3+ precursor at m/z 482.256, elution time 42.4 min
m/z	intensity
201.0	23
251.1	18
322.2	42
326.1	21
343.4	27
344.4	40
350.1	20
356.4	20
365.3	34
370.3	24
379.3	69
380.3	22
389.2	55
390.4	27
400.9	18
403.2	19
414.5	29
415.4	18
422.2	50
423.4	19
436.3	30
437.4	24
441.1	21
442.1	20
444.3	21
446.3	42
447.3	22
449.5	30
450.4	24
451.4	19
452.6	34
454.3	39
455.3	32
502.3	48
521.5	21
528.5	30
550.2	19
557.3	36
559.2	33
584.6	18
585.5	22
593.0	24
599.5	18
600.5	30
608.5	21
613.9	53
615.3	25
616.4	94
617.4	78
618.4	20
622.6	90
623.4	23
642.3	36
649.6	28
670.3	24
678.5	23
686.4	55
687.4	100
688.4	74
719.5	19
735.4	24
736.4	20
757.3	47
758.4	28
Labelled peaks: y3 +IEK 389.2, y4 +L 502.3, y5 +N(+0.98) 617.4, y10++ 559.2, y12++ +EK 687.4, b2 +AE 201.0, b5 +KLD 557.3, b6 +E 686.4, b7 +A 757.3, b7++ 379.3, b11++ 585.5, y5 13C 618.4, b7 13C 758.4
Peptide: AEKLDEAAN(+0.98)LIEK [95%]
Modifications: deamidation on N9 | Elemental formula: C62H105N15O24 | Theoretical neutral mass: 1443.7457 Da | Explained intensity: 29% | Backbone bonds with an ion: 10 of 12 | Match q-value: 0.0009 | Protein: Phospholipid-transporting ATPase DRS2 (DRS2, P39524)

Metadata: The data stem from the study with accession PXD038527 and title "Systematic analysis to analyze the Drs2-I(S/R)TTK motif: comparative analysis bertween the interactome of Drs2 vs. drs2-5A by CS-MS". The sample analysed here came from Saccharomyces cerevisiae. Sample details: material: cells; treatment: DSSO crosslinking 2.5 mM; extract: GFP-Trap pull-down. Peptides were generated by digestion with trypsin. Recorded with CID fragmentation (instrument: LTQ Orbitrap Velos). Fragments were measured at unit resolution, so match them within 0.5 m/z.